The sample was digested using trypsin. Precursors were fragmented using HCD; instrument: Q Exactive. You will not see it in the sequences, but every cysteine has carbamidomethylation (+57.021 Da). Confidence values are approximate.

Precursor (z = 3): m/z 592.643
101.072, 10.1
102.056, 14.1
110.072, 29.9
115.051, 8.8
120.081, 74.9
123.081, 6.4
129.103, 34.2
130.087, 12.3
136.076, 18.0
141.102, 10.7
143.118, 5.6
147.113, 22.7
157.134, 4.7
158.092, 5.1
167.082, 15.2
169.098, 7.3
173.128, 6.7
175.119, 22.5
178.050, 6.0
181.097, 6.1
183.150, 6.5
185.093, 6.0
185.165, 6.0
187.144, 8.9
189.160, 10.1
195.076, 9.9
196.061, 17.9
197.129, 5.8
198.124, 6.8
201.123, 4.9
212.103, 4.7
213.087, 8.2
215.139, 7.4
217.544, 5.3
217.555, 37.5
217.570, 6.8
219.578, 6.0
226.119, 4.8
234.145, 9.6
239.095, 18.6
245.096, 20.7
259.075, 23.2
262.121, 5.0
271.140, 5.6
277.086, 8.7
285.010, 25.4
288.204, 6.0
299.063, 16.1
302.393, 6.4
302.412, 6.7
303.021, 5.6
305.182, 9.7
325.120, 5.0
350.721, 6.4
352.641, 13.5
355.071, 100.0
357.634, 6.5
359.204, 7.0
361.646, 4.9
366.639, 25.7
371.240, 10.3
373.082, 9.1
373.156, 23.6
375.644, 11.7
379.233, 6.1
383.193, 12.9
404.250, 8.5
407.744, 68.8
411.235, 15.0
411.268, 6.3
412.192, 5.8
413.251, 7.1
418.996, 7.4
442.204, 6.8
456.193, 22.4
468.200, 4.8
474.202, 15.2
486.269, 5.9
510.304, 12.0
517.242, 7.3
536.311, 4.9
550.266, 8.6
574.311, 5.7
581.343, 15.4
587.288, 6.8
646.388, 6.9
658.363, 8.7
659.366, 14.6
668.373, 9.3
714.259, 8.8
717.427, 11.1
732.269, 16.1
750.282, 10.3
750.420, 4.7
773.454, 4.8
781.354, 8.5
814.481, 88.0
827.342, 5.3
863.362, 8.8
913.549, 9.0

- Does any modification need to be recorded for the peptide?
  Yes, it carries oxidation on M2, oxidation on M4 and a diglycine remnant of ubiquitin on K11.

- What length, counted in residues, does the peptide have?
  The peptide has 15 residues.

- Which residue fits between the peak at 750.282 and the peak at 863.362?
  gap=113.080; residue=leucine or isoleucine (L/I); residue mass=113.084

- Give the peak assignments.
  imm Q (101.072), a1 (102.056), y1-H2O (129.103), y1-NH3 (130.087), y1 (147.113), b2-CH4SO (213.087), y2 (234.145), b2-H2O (259.075), b2 (277.086), y3 (305.182), internal-PM[Oxidation]Q (373.156), y4 (404.250), y7++ (407.744), internal-PAK[GG] (411.235), internal-AK[GG]V (413.251), internal-PM[Oxidation]QT (474.202), internal-VPAK[GG] (510.304), internal-PAK[GG]VA (581.343), internal-PM[Oxidation]QTL (587.288), y5 (646.388), internal-PAK[GG]VAS (668.373), y6 (717.427), b6-H2O (732.269), b6 (750.282), y13++ (750.420), y7 (814.481), b7 (863.362), y8 (913.549)

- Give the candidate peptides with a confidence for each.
  EM[Oxidation]PM[Oxidation]QTLVPAK[GG]VASK (prob. 99%)

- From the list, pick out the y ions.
  y1, y2, y3, y4, y5, y6, y7, y8 and y13.

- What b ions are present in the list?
  b2, b6 and b7.